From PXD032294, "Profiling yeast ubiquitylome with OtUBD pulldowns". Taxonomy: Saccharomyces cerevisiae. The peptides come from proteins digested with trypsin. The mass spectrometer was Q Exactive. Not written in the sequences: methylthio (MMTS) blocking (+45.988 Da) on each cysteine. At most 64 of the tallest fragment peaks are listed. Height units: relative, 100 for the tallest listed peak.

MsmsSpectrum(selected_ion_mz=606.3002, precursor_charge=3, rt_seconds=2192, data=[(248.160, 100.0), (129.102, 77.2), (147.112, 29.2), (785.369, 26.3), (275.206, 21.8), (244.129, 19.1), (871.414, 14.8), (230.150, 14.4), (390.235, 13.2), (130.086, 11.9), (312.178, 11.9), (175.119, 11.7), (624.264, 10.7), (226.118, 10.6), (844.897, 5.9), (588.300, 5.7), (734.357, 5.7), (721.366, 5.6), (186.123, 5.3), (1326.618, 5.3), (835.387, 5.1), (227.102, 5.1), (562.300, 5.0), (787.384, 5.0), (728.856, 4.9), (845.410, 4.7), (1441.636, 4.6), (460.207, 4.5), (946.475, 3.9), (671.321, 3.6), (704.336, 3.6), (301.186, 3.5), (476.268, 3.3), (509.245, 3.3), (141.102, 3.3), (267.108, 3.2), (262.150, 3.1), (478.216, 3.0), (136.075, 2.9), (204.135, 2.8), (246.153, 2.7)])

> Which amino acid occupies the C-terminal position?
That is lysine (K).

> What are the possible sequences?
- KDFNQAK[+114.0429]HEEIDTK | 90%

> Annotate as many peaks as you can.
147.112: y1
248.160: y2
476.268: y4
734.357: y6
871.414: y7
787.384: y12++
844.897: y13++
244.129: b2
704.336: b6
946.475: b7
785.369: b12++
129.102: y1-H2O
130.086: y1-NH3
230.150: y2-H2O
226.118: b2-H2O
227.102: b2-NH3
267.108: internal-HE
509.245: internal-K[+114.0429]HE

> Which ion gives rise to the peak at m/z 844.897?
The peak at m/z 844.897 is the ion y13++, which here means the last 13 residues (DFNQAKHEEIDTK), charge 2+.

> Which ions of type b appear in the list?
b2, b6, b7 and b12.

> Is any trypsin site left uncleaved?
1 left uncut: after K1.